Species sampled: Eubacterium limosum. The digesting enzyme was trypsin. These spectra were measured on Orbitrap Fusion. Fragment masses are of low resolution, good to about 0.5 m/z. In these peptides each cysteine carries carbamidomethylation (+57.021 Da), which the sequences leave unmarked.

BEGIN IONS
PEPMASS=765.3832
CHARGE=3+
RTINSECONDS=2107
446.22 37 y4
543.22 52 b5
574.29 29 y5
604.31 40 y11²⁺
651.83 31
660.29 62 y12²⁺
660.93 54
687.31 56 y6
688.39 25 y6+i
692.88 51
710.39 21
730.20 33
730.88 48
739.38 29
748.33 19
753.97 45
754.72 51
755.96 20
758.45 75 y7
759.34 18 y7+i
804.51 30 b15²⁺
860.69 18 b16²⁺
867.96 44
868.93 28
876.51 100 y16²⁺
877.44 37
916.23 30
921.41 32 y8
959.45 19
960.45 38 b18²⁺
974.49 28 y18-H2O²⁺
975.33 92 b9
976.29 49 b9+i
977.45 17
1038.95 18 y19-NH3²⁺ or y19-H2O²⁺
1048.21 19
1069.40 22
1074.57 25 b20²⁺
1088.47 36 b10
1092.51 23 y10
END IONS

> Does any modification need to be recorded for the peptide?
Yes, it has oxidation on M7.

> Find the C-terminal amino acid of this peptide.
K, lysine.

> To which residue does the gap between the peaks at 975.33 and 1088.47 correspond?
Difference 113.14, in line with leucine or isoleucine (L/I) (residue mass 113.08).

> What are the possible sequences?
SLQDVDM(ox)AVINGNYALQADLK
Reliability: very strong

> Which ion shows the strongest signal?
Identity of m/z 876.51: y16²⁺ - the last 16 residues (DMAVINGNYALQADLK), charge 2+.

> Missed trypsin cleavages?
No site was missed.